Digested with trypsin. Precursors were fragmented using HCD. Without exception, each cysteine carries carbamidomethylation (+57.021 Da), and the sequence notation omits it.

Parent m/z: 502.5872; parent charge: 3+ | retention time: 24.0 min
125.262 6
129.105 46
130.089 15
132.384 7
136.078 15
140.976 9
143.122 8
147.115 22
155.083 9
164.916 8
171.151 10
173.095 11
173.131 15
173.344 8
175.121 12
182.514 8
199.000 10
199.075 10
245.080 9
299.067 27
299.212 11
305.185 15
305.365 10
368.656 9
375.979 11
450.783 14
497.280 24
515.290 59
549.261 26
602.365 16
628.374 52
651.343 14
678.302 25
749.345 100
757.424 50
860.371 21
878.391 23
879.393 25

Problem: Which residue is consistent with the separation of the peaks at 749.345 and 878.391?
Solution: The distance between the peaks is 129.046, which fits the residue mass of glutamine (Q) with deamidation, 129.043.

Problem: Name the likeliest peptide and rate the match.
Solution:
- KAVESIQ[Deamidated]AEDESAK (confident)

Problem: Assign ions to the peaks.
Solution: 129.105 (y1-H2O+) | 130.089 (y1-NH3+) | 147.115 (y1+) | 245.080 (int ED) | 299.212 (b3+) | 305.185 (y3+) | 497.280 (b5-H2O+) | 515.290 (b5+) | 549.261 (y5+) | 628.374 (b6+) | 678.302 (y6+) | 749.345 (y7+) | 757.424 (b7+) | 860.371 (y8-H2O+) | 878.391 (y8+) | 879.393 (y8+ iso1)

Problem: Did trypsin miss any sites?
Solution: It contains 1, located after K1.

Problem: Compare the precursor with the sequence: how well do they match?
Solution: The computed m/z is 502.5825; the error is therefore +9.3 ppm.